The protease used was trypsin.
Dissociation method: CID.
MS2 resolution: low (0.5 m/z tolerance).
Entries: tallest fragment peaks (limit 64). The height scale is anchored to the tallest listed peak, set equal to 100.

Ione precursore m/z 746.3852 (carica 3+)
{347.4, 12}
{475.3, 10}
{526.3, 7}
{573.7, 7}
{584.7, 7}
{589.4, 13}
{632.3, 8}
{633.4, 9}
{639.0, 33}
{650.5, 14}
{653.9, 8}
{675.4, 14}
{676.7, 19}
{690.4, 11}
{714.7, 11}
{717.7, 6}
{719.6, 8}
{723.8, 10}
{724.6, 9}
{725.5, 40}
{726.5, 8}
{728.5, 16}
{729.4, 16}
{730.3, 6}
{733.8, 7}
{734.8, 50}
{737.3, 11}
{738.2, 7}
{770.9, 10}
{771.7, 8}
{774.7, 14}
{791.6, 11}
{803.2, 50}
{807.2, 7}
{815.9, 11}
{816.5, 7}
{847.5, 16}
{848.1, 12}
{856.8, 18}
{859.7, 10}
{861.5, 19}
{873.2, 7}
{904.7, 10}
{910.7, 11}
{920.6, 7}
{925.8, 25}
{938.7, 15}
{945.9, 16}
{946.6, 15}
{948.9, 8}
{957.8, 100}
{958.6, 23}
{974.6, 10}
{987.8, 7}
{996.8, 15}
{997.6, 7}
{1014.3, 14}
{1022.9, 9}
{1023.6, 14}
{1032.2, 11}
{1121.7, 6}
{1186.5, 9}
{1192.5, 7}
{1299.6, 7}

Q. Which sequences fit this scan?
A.
  LINANPYGNGTAIFTTNGATAR - highly likely

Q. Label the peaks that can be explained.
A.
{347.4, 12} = y3
{475.3, 10} = y5
{526.3, 7} = n/a
{573.7, 7} = n/a
{584.7, 7} = n/a
{589.4, 13} = y6
{632.3, 8} = n/a
{633.4, 9} = n/a
{639.0, 33} = n/a
{650.5, 14} = b13²⁺
{653.9, 8} = n/a
{675.4, 14} = n/a
{676.7, 19} = n/a
{690.4, 11} = y7
{714.7, 11} = n/a
{717.7, 6} = y15-H2O²⁺
{719.6, 8} = n/a
{723.8, 10} = n/a
{724.6, 9} = n/a
{725.5, 40} = n/a
{726.5, 8} = n/a
{728.5, 16} = n/a
{729.4, 16} = n/a
{730.3, 6} = n/a
{733.8, 7} = n/a
{734.8, 50} = n/a
{737.3, 11} = n/a
{738.2, 7} = n/a
{770.9, 10} = n/a
{771.7, 8} = n/a
{774.7, 14} = b15²⁺
{791.6, 11} = y8
{803.2, 50} = n/a
{807.2, 7} = n/a
{815.9, 11} = n/a
{816.5, 7} = n/a
{847.5, 16} = n/a
{848.1, 12} = n/a
{856.8, 18} = y17²⁺
{859.7, 10} = n/a
{861.5, 19} = n/a
{873.2, 7} = b17-H2O²⁺
{904.7, 10} = y18-H2O²⁺
{910.7, 11} = b18²⁺
{920.6, 7} = y9-H2O
{925.8, 25} = n/a
{938.7, 15} = y9
{945.9, 16} = n/a
{946.6, 15} = n/a
{948.9, 8} = y19²⁺
{957.8, 100} = b9
{958.6, 23} = b9 isotope
{974.6, 10} = n/a
{987.8, 7} = b20-H2O²⁺
{996.8, 15} = b20²⁺
{997.6, 7} = n/a
{1014.3, 14} = n/a
{1022.9, 9} = n/a
{1023.6, 14} = n/a
{1032.2, 11} = b21²⁺
{1121.7, 6} = n/a
{1186.5, 9} = b12
{1192.5, 7} = n/a
{1299.6, 7} = b13

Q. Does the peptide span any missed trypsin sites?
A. Missed sites: 0.